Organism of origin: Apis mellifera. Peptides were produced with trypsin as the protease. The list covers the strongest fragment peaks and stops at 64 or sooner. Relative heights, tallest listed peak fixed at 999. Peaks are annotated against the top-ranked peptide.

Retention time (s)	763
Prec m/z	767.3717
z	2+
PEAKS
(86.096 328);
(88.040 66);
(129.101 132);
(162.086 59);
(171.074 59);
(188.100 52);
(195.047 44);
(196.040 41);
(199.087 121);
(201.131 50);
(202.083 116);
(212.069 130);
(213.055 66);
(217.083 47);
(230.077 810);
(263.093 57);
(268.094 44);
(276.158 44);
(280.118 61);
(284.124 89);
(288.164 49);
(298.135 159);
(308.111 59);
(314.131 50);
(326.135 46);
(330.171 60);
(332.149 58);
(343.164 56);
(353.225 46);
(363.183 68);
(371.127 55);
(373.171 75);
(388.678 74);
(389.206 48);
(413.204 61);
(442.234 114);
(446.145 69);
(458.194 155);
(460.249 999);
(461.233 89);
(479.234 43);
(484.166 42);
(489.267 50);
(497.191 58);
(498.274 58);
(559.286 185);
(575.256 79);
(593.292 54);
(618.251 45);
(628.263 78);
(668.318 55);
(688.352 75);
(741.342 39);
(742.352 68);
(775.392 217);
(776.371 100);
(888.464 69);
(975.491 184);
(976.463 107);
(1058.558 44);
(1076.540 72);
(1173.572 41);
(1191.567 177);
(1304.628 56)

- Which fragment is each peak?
  y2+ = 276.16; y3+ = 363.18; y4+ = 460.25; y6+ = 688.35; y7+ = 775.39; y8+ = 888.46; y9+ = 975.49; y10+ = 1076.54; y11+ = 1191.57; y12+ = 1304.63; b2+ = 230.08; b3+ = 343.16; b4+ = 458.19; y1-H2O+ = 129.10; y4-H2O+ = 442.23; y9-H2O++ = 479.23; y10-H2O+ = 1058.56; y11-H2O+ = 1173.57; b2-H2O+ = 212.07; b2-NH3+ = 213.06; b3-NH3+ = 326.14; b6-H2O+ = 628.26; b7-H2O+ = 741.34; b7-NH3+ = 742.35; a1+ = 88.04; a2+ = 202.08; internal-DT = 217.08; internal-PSE = 314.13; internal-IDT = 330.17; internal-TSIS = 389.21; internal-SEVP = 413.20; imm L/I = 86.10

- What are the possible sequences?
  DNIDTSISEVPSEK
Estimated confidence: 0.90